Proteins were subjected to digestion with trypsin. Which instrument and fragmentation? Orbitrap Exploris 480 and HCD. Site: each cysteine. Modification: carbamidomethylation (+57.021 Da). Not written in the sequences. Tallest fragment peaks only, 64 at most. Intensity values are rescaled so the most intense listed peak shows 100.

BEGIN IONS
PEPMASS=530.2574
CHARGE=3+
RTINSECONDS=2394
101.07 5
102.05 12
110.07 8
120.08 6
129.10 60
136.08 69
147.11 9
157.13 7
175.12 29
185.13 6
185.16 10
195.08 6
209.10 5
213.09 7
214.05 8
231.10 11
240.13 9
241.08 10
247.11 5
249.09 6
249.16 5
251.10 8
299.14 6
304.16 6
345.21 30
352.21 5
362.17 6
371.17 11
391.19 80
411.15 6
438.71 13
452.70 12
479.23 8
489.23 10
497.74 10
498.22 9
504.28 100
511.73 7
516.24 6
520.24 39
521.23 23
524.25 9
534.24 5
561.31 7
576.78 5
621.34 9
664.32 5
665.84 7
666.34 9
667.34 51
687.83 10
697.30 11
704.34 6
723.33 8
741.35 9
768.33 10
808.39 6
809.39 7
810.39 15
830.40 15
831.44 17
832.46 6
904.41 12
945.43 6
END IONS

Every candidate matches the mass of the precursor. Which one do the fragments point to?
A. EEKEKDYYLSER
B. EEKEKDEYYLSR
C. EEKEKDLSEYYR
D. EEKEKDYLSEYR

A = EEKEKDYYLSER. Ion types: b and y; matched: 9 for A, 5 for B, 5 for C and 6 for D.

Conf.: confident, 99%
Peaks accounted for:
175.12  y1+
304.16  y2+
391.19  y3+
504.28  y4+
667.34  y5+
830.40  y6+
945.43  y7+
665.84  y10++
516.24  b4+
241.08  b2-H2O+
498.22  b4-H2O+
741.35  b6-H2O+
371.17  b6-H2O++
904.41  b7-H2O+
452.70  b7-H2O++
534.24  b8-H2O++
102.05  a1+
231.10  a2+
524.25  precursor-H2O+++
136.08  Y immonium
666.34  y10++ isotope